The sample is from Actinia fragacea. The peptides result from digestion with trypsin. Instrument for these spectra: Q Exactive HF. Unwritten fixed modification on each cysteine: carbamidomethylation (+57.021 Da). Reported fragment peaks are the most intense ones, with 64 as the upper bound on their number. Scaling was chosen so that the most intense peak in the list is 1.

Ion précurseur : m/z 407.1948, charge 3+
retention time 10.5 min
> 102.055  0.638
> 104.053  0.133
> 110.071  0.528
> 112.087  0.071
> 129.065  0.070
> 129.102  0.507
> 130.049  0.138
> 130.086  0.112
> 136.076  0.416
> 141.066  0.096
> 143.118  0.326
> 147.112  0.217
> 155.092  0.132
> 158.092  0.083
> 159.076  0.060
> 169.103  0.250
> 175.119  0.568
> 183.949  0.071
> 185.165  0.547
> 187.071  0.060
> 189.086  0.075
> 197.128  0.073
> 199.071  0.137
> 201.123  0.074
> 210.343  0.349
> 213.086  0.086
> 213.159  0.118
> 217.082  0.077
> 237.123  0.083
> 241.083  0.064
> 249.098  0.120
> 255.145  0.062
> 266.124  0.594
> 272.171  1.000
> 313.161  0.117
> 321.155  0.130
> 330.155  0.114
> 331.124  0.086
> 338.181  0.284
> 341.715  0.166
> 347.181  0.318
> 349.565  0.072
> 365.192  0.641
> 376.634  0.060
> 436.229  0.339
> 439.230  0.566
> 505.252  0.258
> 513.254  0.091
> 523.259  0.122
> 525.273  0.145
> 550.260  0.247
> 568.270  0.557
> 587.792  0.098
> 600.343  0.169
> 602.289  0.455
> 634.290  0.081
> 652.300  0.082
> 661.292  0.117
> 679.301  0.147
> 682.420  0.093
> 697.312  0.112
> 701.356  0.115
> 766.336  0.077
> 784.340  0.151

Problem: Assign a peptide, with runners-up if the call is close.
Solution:
#1 HQVASEETYR, 99%

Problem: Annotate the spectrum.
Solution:
ion	m/z
b3	365.192
immonium E	102.055
b2	266.124
y1	175.119
y3	439.230
y4	568.270
immonium H	110.071
immonium Y	136.076
b4	436.229
b3-H2O	347.181
y2	338.181
b5-H2O	505.252
y4-H2O	550.260
y6	784.340
y5-H2O	679.301
internal SE-H2O	199.071
y2-NH3	321.155
b5	523.259
b2-NH3	249.098
y5	697.312
internal AS-H2O	141.066
y1-NH3	158.092
b6	652.300
b6-H2O	634.290
y6-H2O	766.336
internal SE	217.082
internal SE-CO	189.086
immonium R-NH3	112.087
internal AS	159.076

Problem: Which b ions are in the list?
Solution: b2, b3, b4, b5 and b6.

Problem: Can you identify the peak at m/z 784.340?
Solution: The peak at m/z 784.340 comes from y6, that is, the last 6 residues (SEETYR), charge 1+.

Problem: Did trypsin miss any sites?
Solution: No missed sites.

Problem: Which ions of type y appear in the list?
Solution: y1, y2, y3, y4, y5 and y6.